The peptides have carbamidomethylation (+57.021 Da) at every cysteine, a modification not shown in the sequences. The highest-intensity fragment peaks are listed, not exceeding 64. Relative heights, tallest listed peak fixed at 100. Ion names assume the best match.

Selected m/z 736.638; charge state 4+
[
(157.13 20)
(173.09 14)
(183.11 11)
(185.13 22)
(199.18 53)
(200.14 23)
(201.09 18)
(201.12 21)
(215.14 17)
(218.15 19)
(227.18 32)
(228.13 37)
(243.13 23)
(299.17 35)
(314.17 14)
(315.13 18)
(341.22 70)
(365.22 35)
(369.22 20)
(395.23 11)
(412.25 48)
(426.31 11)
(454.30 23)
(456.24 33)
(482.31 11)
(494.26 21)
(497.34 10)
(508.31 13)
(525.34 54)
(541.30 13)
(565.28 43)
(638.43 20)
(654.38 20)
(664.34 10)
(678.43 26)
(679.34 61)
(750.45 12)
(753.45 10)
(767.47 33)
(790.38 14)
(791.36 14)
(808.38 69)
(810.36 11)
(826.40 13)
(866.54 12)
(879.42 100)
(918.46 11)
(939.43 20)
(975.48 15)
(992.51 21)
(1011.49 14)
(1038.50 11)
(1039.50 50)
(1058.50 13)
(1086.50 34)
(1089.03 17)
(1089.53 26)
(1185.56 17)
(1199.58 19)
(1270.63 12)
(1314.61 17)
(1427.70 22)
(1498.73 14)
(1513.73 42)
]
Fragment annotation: 879.42 y8 | 341.22 b3 | 808.38 y7 | 679.34 y6 | 525.34 b5 | 199.18 a2 | 1039.50 y20^2+ | 412.25 int(INLA) | 1513.73 y14 | 228.13 int(IN) | 299.17 int(NLA) | 365.22 y3 | 767.47 b7 | 227.18 b2 | 1089.53 y21^2+ isotope | 243.13 int(LE) | 454.30 b4 | 200.14 y2-H2O | 185.13 int(LA) | 494.26 y4 | 992.51 y9 | 201.12 y2-NH3 | 638.43 b6 | 157.13 int(LA-CO) | 218.15 y2 | 201.09 int(AE) | 315.13 int(AEN) | 1089.03 y21^2+ | 215.14 int(LE-CO) | 975.48 y18^2+ | 791.36 y7-NH3 | 173.09 int(AE-CO) | 314.17 int(ALE) | 790.38 y7-H2O | 508.31 b5-NH3 | 426.31 a4 | 183.11 y3^2+ | 497.34 a5
Matches:
1. IINLALEVGADAIHPGYGFLAENAEFAK 0.99
Theoretical neutral mass: 2942.5178 Da; Explained intensity: 72%; Backbone bonds with an ion: 16 of 27; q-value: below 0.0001; Neutral mass: 2942.523 Da

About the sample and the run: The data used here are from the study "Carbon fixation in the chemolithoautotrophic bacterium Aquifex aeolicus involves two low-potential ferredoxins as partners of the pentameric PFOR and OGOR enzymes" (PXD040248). Species sampled: Aquifex aeolicus. Experimental condition: strain: VF5; material: cells; medium: SME mineral medium with thiosulfate under H2/CO2; time: late exponential phase; extract: total protein extract (5% SDS), S-Trap digestion. Protein digestion was performed with trypsin. Spectra from Q Exactive, fragmentation method HCD.